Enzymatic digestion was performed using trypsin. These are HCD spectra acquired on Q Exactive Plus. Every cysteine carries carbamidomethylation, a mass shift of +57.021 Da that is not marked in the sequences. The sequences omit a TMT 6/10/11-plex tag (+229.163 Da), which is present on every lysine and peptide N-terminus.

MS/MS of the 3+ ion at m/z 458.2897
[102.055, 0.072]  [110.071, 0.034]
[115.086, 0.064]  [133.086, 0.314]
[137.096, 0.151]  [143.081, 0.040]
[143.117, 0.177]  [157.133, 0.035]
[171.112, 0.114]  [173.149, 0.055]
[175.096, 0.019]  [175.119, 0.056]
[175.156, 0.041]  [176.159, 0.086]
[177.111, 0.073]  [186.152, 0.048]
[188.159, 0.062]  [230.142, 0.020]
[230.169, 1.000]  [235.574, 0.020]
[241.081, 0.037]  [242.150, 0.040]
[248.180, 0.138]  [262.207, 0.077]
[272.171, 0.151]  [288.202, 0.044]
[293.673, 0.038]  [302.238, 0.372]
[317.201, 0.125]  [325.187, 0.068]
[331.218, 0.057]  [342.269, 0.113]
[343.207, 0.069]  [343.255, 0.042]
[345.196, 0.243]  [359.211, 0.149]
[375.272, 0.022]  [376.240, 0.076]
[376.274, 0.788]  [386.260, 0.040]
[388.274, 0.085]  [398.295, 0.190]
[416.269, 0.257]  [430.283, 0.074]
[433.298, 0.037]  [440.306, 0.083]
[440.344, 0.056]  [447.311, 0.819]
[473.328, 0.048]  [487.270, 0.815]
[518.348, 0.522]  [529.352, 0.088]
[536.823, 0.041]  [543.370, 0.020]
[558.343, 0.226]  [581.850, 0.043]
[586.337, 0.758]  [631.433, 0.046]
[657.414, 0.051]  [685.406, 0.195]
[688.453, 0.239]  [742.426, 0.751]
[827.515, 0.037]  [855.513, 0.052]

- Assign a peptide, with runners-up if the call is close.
  * EQVVGLAAK | very strong, 99%

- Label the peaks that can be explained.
  102.055 = imm E, 115.086 = internal AA-CO, 143.081 = internal AA, 143.117 = internal GL-CO, 171.112 = internal GL, 230.169 = whole tag, 242.150 = internal GLA, 331.218 = a1, 359.211 = b1, 376.274 = y1, 430.283 = y2-NH3, 447.311 = y2, 487.270 = b2, 518.348 = y3, 558.343 = a3, 586.337 = b3, 631.433 = y4, 657.414 = a4, 685.406 = b4, 688.453 = y5, 742.426 = b5, 827.515 = a6, 855.513 = b6

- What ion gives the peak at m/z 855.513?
  Peak at m/z 855.513, assigned b6: the first 6 residues (EQVVGL), charge 1+.

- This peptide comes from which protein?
  Heat shock 70 kDa protein 14 (Hspa14, Q99M31), residues 45 to 53.

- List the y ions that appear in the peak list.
  y1, y2, y3, y4 and y5.